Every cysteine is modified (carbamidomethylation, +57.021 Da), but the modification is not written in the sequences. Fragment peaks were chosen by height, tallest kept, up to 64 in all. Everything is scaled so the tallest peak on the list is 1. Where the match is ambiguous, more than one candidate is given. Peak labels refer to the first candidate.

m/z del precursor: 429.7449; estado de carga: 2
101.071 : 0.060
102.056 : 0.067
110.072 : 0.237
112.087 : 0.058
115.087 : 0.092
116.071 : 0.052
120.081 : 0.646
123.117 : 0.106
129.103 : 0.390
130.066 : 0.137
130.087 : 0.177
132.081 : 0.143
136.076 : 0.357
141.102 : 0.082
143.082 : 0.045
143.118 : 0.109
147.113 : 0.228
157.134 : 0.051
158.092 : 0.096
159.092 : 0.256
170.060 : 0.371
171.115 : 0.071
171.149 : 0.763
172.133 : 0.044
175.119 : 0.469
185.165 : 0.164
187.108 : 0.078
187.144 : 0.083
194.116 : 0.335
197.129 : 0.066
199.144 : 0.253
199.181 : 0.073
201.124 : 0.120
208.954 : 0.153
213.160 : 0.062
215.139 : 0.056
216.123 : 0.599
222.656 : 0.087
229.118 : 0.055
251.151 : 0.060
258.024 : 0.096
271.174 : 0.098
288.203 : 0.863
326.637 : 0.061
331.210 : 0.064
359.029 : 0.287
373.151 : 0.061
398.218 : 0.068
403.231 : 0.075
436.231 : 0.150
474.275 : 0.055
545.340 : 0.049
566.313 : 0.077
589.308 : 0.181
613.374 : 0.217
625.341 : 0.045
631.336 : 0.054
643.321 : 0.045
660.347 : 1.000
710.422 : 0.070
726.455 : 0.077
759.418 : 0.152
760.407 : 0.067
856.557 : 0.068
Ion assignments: 112.087 = immonium R-NH3, 158.092 = y1-NH3, 159.092 = immonium W, 171.149 = a2, 175.119 = y1, 199.144 = b2, 271.174 = y2-NH3, 288.203 = y2, 373.151 = internal AWD, 403.231 = y3, 589.308 = y4, 643.321 = y5-NH3, 660.347 = y5, 759.418 = y6
Likeliest peptide: VVAWDLR (0.99)
Share of listed intensity explained: 39% | Backbone bonds with an ion: 6 of 6 | Measured neutral mass: 857.475 Da

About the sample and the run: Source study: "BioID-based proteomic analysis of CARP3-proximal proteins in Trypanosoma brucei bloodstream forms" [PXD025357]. Material from Trypanosoma brucei was analysed. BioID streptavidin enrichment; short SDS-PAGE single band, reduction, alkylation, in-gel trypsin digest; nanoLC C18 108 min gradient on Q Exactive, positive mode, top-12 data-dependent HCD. Conditions of this sample: material: cells; time: bloodstream form. For digestion, trypsin was used. Mass spectrometer: Q Exactive. Fragment peaks have been charge-reduced to 1+ wherever their charge could be determined.